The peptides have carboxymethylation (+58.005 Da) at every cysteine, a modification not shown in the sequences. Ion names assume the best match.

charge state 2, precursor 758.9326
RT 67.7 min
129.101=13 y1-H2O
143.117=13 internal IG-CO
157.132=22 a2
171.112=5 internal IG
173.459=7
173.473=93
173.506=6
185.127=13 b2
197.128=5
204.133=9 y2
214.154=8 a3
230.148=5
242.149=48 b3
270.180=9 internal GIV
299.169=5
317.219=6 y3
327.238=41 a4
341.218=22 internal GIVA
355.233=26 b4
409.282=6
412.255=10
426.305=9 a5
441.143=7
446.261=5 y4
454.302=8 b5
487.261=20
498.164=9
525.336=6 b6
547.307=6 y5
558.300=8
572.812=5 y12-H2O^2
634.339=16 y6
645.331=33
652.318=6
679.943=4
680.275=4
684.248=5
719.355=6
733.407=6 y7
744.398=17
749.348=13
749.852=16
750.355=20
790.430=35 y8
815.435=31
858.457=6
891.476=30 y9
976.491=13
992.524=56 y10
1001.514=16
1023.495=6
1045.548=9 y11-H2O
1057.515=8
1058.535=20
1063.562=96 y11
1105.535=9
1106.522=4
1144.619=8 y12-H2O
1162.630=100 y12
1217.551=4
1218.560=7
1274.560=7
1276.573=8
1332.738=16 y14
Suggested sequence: AIGIVATTGVSTEIGK [almost certain, 99%]
Calculated monoisotopic mass: 1515.8508 Da
Precursor error: -0.1 ppm
Bonds covered: 13 of 15
Measured neutral mass: 1515.851 Da
Order not fixed by the main ion series: A1-I2, G15-K16

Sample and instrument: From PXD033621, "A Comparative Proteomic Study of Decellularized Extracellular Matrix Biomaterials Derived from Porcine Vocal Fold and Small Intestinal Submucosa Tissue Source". Taxon: Sus scrofa. Proteolysis: trypsin. Note that the instrument was Orbitrap Fusion.